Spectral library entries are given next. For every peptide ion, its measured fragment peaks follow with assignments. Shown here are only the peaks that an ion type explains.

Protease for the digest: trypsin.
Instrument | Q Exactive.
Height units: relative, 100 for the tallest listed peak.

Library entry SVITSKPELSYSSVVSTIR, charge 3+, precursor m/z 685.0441
136.076 76 Y immonium
159.113 100 a2
173.128 72 int. LS-CO
175.119 34 y1
187.108 49 b2
187.144 12 int. IT-CO
197.128 11 int. IT-H2O
198.123 7 int. SK-H2O
199.108 9 int. PE-CO
201.123 32 int. LS
215.139 18 int. IT
216.134 22 int. SK
223.107 12 int. SY-CO
227.102 18 int. PE
251.102 7 int. SY
271.177 7 y2-NH3
288.203 22 y2
300.191 9 b3
340.189 14 int. PEL
389.251 8 y3
476.283 36 y4
575.351 68 y5
674.422 19 y6
761.453 30 y7
848.484 38 y8
1011.546 13 y9
1098.580 14 y10
1437.758 23 y13
Match probability: 99%

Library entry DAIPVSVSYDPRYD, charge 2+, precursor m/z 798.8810
136.076 3 Y immonium
159.076 6 a2
169.097 4 int. VS-H2O
169.134 24 int. PV-CO
187.072 5 b2
187.107 2 int. VS
197.129 11 int. PV
211.144 3 int. IP
254.161 5 int. PR
266.150 9 int. PVS-H2O
284.160 10 int. PVS
300.153 3 b3
366.132 2 int. SYD
533.238 3 y4-NH3
550.262 100 y4
915.385 6 y7
1014.456 3 y8
1101.486 10 y9
1200.552 3 y10
1297.612 10 y11
Match probability: 99%

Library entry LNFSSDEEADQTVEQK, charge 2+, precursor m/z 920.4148
120.081 37 F immonium
129.102 46 y1-H2O
130.086 8 y1-NH3
147.113 15 y1
173.128 5 int. TV-CO
183.113 23 int. TV-H2O
200.139 13 a2
201.123 8 int. TV
207.112 10 int. FS-CO
211.108 23 b2-NH3
217.098 7 int. FS-H2O
228.134 100 b2
234.124 17 int. NF-CO
235.105 9 int. FS
245.077 7 int. DE
257.161 11 y2-H2O
258.145 22 y2-NH3
262.119 15 int. NF
275.171 16 y2
375.203 15 b3
386.203 40 y3-H2O
404.214 19 y3
503.283 14 y4
604.331 20 y5
732.389 14 y6
847.419 16 y7
918.454 19 y8
1047.492 11 y9
1378.591 6 y12
1465.627 6 y13
Match probability: 99%

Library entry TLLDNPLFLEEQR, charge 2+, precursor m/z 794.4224
120.081 14 F immonium
175.119 18 y1
183.149 17 int. PL-CO
187.144 100 a2
197.128 8 b2-H2O
201.123 8 int. LD-CO
211.144 13 int. PL
215.139 64 b2
229.118 15 int. LD
230.076 5 int. DN
243.134 5 int. LE
286.147 7 y2-NH3
325.189 6 int. NPL
343.160 7 int. LDN
358.211 11 int. PLF
432.219 19 y3
443.255 11 b4
561.263 19 y4
674.345 28 y5
821.415 43 y6
934.501 13 y7
1031.550 78 y8
1145.595 22 y9
1260.624 21 y10
1373.709 11 y11
Match probability: 99%

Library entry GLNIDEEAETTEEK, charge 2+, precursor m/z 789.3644
143.118 84 a2
171.112 54 b2
200.139 59 int. LN-CO
228.135 27 int. LN
276.156 33 y2
285.155 100 b3
506.242 38 y4
607.293 38 y5
736.340 34 y6
1180.479 81 y10
Match probability: 99%